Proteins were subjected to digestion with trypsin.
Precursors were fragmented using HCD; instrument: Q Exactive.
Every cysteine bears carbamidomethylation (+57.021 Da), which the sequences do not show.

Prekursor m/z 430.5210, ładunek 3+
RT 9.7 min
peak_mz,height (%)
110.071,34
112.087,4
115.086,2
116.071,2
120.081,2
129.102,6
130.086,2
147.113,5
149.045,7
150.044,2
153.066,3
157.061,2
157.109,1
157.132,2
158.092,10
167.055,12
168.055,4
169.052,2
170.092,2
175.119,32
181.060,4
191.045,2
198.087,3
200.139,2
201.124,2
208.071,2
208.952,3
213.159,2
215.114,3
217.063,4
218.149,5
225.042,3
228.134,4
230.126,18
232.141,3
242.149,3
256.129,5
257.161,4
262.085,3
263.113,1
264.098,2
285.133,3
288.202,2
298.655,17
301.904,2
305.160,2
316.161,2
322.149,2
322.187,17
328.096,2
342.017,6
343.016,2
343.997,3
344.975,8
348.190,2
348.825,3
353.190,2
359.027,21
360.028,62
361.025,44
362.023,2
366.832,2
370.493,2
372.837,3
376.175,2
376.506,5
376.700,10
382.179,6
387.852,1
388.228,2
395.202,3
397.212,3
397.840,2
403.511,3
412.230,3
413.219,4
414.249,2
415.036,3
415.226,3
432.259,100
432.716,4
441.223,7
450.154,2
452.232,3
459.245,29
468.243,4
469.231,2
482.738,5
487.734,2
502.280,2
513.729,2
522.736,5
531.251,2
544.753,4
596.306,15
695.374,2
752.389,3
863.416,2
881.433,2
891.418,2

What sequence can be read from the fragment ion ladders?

The precursor at m/z 430.5210 with charge 3+ has a neutral mass of 1288.541 Da.

y-ion series, C-terminus onward, starting at 19.018 (water plus a proton):
y1 175.119: +156.101 = R
y2 322.187: +147.068 = F
y3 459.245: +137.058 = H
y4 596.306: +137.061 = H
y5 695.374: +99.068 = V
y6 752.389: +57.015 = G
y7 881.433: +129.044 = E
Between the last y ion and the whole peptide (MH+): 408.12 = unidentified residues

That gives <408.12>EGVHHFR; these steps do not settle the rest.

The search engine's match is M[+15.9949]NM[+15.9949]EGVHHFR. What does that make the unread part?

Gap 408.12 -> M[+15.9949]NM[+15.9949] (408.114)
The peptide's calculated mass is 1288.544 Da.

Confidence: firm
Ions assigned: {"110.071": "immonium H", "112.087": "immonium R-17", "120.081": "immonium F", "157.109": "y1-18", "158.092": "y1-17", "175.119": "y1", "198.087": "b2-64", "230.126": "y3^2", "262.085": "b2", "298.655": "y4^2", "305.160": "y2-17", "322.187": "y2", "348.190": "y5^2", "376.700": "y6^2", "441.223": "y7^2", "459.245": "y3", "596.306": "y4", "695.374": "y5", "752.389": "y6", "881.433": "y7"}